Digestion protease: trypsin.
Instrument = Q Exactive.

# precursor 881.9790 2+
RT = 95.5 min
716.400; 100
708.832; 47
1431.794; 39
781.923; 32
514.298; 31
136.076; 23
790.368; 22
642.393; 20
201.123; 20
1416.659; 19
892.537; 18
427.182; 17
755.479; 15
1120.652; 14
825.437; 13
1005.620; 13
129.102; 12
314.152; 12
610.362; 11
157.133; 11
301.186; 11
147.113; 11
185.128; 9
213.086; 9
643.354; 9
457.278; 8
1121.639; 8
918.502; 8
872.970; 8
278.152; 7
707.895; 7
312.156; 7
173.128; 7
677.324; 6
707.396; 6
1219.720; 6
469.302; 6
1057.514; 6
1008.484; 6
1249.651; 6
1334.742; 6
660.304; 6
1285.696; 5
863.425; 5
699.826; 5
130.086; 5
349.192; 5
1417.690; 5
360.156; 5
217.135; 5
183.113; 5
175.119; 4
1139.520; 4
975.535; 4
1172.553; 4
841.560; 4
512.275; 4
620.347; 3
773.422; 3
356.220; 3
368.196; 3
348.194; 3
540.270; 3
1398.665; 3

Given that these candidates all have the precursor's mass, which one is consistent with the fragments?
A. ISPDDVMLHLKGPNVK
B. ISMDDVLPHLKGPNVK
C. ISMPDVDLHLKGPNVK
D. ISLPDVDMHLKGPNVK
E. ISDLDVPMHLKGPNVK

Choose C, ISMPDVDLHLKGPNVK.

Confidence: high, 99%
Fragment annotation:
129.102 y1-H2O
130.086 y1-NH3
147.113 y1
173.128 a2
183.113 b2-H2O
201.123 b2
213.086 int. PD
312.156 int. PDV
314.152 b3-H2O
427.182 int. PDVD
457.278 y4
514.298 y5
540.270 int. PDVDL
610.362 y11^2
642.393 y6
677.324 int. PDVDLH
707.396 y13-H2O^2
707.895 y13-H2O^2+i
716.400 y13^2
755.479 y7
781.923 y14^2
825.437 y15^2
872.970 parent-H2O^2
892.537 y8
1005.620 y9
1008.484 b9
1120.652 y10
1219.720 y11
1249.651 b11
1334.742 y12
1431.794 y13
Probable co-eluting peptide: AIYPFDGHNEGTLAMK, charge 2, m/z 882.42; its peaks: b2 185.128, y2 278.152, b3 348.194, y3 349.192, y6 620.347, y8 863.425, y10 1057.514, y13 1416.659